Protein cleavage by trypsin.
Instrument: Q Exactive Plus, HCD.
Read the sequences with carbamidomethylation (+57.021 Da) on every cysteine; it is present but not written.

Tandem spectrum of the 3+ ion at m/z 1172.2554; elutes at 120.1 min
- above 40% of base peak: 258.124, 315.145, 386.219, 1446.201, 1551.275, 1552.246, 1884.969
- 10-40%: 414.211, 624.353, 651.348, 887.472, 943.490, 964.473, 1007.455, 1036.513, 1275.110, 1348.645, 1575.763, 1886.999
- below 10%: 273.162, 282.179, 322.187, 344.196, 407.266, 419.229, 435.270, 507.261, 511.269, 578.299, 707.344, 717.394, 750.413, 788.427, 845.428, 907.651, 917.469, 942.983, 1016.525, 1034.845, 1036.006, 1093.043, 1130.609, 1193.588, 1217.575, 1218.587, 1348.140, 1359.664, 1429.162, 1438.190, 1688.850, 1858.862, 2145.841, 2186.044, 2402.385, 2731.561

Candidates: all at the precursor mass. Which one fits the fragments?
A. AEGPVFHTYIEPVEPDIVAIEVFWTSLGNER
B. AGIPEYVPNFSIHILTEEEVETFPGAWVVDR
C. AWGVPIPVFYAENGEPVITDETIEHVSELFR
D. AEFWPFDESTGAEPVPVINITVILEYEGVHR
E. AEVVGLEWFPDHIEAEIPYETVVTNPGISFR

Which one? C, AWGVPIPVFYAENGEPVITDETIEHVSELFR.

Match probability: 99%
Fragment ions: 315.145 (b3), 258.124 (b2), 386.219 (a4), 1884.969 (y16), 1551.275 (y27^2), 1446.201 (y25^2), 414.211 (b4), 651.348 (y5), 887.472 (y7), 624.353 (b6), 1575.763 (y13), 1348.645 (y23^2 M+1), 344.196 (internal PVF), 1688.850 (y14), 942.983 (y16^2), 1359.664 (y11), 1016.525 (y8), 578.299 (internal PVFYA), 1093.043 (y19^2), 1348.140 (y23^2), 707.344 (internal PVFYAE), 435.270 (y3), 1036.006 (y18^2), 1130.609 (b10), 407.266 (internal VPIP), 507.261 (internal PVFY), 750.413 (y6), 717.394 (internal PIPVFY), 511.269 (b5), 322.187 (y2)